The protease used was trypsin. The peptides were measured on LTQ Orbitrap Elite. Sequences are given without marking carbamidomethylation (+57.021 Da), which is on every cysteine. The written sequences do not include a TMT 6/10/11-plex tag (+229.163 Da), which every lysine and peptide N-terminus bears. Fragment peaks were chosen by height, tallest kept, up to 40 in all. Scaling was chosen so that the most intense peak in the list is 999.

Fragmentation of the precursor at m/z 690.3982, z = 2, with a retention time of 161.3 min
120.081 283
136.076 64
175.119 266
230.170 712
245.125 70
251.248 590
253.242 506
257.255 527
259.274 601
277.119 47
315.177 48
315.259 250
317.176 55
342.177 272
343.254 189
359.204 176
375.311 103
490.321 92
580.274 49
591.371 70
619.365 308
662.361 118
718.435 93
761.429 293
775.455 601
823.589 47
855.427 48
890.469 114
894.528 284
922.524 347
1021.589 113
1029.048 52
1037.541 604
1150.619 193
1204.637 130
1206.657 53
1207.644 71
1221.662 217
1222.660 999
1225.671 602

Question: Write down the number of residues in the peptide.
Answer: The peptide has 10 residues.

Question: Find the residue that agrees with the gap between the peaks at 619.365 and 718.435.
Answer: The spacing comes out at 99.070. That corresponds to valine (V), residue mass 99.068.

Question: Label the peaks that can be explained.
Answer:
mz,ion
120.081,immonium F
175.119,y1
230.170,tag ion
245.125,y2-NH3
277.119,internal-FE
315.259,a1
342.177,y3-NH3
343.254,b1
359.204,y3
490.321,b2
591.371,a3
619.365,b3
662.361,y6
718.435,b4
761.429,y7
775.455,b5
890.469,y8
894.528,a6
922.524,b6
1021.589,b7
1037.541,y9

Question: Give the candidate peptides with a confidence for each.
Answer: IFEVGFVPSR
Probability correct: 0.99
Alternatives: n/a